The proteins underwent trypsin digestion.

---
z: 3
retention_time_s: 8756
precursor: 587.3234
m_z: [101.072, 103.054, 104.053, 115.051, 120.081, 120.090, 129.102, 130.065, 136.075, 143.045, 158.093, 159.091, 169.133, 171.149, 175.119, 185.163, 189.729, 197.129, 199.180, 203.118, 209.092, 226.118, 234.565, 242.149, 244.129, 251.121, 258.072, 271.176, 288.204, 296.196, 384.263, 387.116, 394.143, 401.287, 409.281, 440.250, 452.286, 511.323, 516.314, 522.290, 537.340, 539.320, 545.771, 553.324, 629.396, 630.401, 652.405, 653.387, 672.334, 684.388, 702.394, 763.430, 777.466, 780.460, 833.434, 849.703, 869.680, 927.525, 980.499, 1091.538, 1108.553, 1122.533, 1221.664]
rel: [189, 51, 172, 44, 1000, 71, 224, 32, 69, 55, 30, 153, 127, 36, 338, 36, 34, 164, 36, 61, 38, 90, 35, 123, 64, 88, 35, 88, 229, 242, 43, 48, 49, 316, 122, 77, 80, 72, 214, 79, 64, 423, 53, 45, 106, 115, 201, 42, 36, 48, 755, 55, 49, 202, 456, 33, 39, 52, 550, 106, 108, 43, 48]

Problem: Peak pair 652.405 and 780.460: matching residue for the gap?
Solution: The residue mass of glutamine (Q) is 128.059, which matches the gap of 128.055.

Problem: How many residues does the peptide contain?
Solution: The peptide has 14 residues.

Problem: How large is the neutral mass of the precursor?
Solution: 1758.948 Da, from (m/z − 1.00728) × 3.

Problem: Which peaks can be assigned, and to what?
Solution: y1 at 175.119, y2 at 288.204, y3 at 401.287, y5 at 702.394, y6 at 833.434, y7 at 980.499, y8 at 1108.553, b2 at 244.129, b4 at 440.250, b5 at 539.320, b6 at 652.405, b7 at 780.460, b8 at 927.525, y1-NH3 at 158.093, y2-NH3 at 271.176, y3-NH3 at 384.263, y5-H2O at 684.388, y8-NH3 at 1091.538, b2-H2O at 226.118, b5-NH3 at 522.290, b7-NH3 at 763.430, a5 at 511.323, int. PV-CO at 169.133, int. PV at 197.129, int. LQ at 242.149, int. PVV at 296.196, int. FMD at 394.143, int. PVVL at 409.281, int. PVVLQ at 537.340, Imm-Q at 101.072, Imm-M at 104.053, Imm-F at 120.081, Imm-W at 159.091

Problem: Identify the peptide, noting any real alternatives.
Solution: DKPVVLQFMDWILR
Confidence: 0.95
Alternative assignments: -

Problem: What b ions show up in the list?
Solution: b2, b4, b5, b6, b7 and b8.

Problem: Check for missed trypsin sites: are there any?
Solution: Count: 0.